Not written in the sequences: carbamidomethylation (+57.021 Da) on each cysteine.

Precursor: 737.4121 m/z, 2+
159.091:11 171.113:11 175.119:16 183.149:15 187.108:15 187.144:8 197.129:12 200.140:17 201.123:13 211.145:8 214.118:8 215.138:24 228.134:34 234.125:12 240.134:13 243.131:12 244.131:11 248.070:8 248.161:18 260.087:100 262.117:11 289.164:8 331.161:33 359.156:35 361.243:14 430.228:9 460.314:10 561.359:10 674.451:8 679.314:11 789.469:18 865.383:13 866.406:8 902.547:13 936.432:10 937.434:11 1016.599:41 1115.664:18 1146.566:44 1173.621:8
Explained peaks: 248.16: y(2) +TK | 361.24: y(3) +I | 460.31: y(4) +V | 561.36: y(5) +T | 674.45: y(6) +I | 789.47: y(7) +D | 902.55: y(8) +L | 1016.60: y(9) +N | 1115.66: y(10) +V | 260.09: b(3) +SGD | 359.16: b(4) +V | 331.16: a(4) | 187.14: IT-CO internal | 197.13: IT-H2O internal | 201.12: TV internal | 214.12: VN internal | 215.14: IT internal
Likeliest peptide: SGDVVNLDITVITK [99%]
Intensity explained: 55% | Bonds covered: 10 of 13 | Measured neutral mass: 1472.810 Da
Likely also present: AGVVPLAWGENGFR (2+), giving 175.12: y(1) | 228.13: b(3) | 679.31: y(6) | 936.43: y(8) | 1146.57: y(10)

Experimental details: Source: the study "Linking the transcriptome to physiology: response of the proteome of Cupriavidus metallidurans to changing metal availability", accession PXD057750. Sample source (organism): Cupriavidus metallidurans CH34. Experimental condition: medium: Tris-buffered mineral salt medium with sodium gluconate. Cleavage enzyme: trypsin. Instrument: Orbitrap Exploris 480; fragmentation: HCD.